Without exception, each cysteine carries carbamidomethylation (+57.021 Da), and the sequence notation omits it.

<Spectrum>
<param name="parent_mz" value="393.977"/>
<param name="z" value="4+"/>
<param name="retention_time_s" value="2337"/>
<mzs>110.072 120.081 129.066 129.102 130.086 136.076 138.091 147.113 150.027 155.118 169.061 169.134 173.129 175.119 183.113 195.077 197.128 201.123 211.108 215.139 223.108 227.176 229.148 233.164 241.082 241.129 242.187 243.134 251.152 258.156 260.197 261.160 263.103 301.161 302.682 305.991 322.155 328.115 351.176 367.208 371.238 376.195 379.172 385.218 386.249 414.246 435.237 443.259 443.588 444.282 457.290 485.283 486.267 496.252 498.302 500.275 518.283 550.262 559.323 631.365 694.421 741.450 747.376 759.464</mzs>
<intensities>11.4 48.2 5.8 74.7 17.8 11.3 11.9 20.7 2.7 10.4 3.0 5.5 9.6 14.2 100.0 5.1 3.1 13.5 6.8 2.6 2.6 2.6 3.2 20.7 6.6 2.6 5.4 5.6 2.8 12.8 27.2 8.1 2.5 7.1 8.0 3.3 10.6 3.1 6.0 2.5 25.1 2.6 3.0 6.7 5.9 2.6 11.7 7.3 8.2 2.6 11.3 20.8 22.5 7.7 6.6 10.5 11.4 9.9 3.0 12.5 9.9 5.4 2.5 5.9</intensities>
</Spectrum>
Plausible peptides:
1) EVQESLKKIEELK [firm]
PTMs: none; Calculated monoisotopic mass: 1571.8770 Da; Protein match: Histone-lysine N-methyltransferase SMYD3 (SMYD3, Q9H7B4); Species: Homo sapiens; Measured neutral mass: 1571.879 Da; Order not shown by the fragments: E1-L6
Explained peaks:
* 129.10 = y1-H2O
* 260.20 = y2
* 147.11 = y1
* 130.09 = y1-NH3
* 201.12 = a2
* 631.37 = y5
* 518.28 = y4
* 500.28 = y4-H2O
* 211.11 = b2-H2O
* 759.46 = y6
* 741.45 = y6-H2O
* 242.19 = y2-H2O
* 444.28 = y7^2+

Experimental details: Source species: Homo sapiens. The protease here was trypsin. The method of fragmentation was HCD.